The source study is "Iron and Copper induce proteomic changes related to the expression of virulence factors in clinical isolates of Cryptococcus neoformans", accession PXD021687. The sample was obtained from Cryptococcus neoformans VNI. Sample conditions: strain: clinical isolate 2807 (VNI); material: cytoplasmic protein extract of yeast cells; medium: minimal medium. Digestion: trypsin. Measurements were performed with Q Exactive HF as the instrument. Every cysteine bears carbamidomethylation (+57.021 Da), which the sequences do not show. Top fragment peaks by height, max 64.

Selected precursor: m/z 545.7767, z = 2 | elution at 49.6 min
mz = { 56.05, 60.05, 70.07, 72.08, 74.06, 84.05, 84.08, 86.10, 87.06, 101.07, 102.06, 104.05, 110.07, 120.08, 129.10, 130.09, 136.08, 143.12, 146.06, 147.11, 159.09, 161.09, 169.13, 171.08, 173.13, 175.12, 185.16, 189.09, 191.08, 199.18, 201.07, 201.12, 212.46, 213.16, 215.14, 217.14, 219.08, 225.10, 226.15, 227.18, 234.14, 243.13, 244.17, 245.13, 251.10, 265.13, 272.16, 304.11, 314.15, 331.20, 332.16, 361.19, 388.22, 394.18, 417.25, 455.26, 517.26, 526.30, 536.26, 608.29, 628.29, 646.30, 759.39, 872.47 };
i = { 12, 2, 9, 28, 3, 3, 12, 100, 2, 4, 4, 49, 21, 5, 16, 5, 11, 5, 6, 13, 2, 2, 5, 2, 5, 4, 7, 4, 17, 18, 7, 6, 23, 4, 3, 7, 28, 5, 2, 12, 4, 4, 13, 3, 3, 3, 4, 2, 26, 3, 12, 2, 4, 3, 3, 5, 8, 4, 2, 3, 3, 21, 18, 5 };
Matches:
1) MSIIEEGSPK	99%
Modified residues: none | Elemental formula: C46H79N11O17S | Calculated mass: 1089.5376 Da | Error: +1.1 ppm | Intensity explained: 68% | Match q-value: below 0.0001 | Stretches of unproven order: M1-S2
Labelled peaks: 60.05 (imm(S)); 70.07 (imm(P)); 84.05 (imm(E-H2O)); 84.08 (imm(K-NH3)); 86.10 (imm(L/I)); 102.06 (imm(E)); 104.05 (imm(M)); 129.10 (y1-H2O); 130.09 (y1-NH3); 147.11 (y1); 173.13 (internal SI-CO); 191.08 (a2); 199.18 (internal II-CO); 201.07 (b2-H2O); 201.12 (internal SI); 215.14 (internal IE-CO); 219.08 (b2); 226.15 (y2-H2O); 227.18 (internal II); 243.13 (internal IE); 244.17 (y2); 314.15 (b3-H2O); 331.20 (y3); 332.16 (b3); 388.22 (y4); 517.26 (y5); 628.29 (y6-H2O); 646.30 (y6); 759.39 (y7); 872.47 (y8)